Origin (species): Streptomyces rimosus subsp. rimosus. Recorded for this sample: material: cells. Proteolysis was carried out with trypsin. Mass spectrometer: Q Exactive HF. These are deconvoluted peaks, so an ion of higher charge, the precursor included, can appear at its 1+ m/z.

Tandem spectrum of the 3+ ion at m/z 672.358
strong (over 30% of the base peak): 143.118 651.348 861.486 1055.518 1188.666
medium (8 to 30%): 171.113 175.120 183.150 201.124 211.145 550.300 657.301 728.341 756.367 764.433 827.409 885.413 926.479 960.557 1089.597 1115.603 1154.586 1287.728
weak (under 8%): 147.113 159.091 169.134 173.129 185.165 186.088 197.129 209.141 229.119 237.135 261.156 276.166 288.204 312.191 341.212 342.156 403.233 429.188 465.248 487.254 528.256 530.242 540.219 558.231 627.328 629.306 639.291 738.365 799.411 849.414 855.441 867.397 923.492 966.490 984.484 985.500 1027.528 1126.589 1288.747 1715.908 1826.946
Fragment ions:
ion	m/z
y1 +R	175.120
y3 +VE	403.233
y4 +F	550.300
y5 +T	651.348
y6 +I	764.433
y7 +P	861.486
y8 +V	960.557
y9 +E	1089.597
y10 +V	1188.666
y11 +V	1287.728
y15	1715.908
b2 +AV	171.113
b7	728.341
b8 +V	827.409
b9 +V	926.479
b10 +E	1055.518
b11 +V	1154.586
y16-H2O	1826.946
a2	143.118
a8	799.411
a10	1027.528
a11	1126.589
internal-VP-CO	169.134
internal-PI-CO	183.150
internal-VP	197.129
internal-VE-CO	201.124
internal-HV-CO	209.141
internal-PI	211.145
internal-VE	229.119
internal-HV	237.135
internal-PIT	312.191
internal-GFH	342.156
internal-SGFH	429.188
internal-HVVE	465.248
Match: AVESGFHVVEVPITFVER (confident)
Molecular formula: C93H143N23O27 | Intensity explained: 77% | Backbone bonds with an ion: 12 of 17 | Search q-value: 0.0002 | Taxon: Streptomyces rimosus | Neutral mass: 2014.052 Da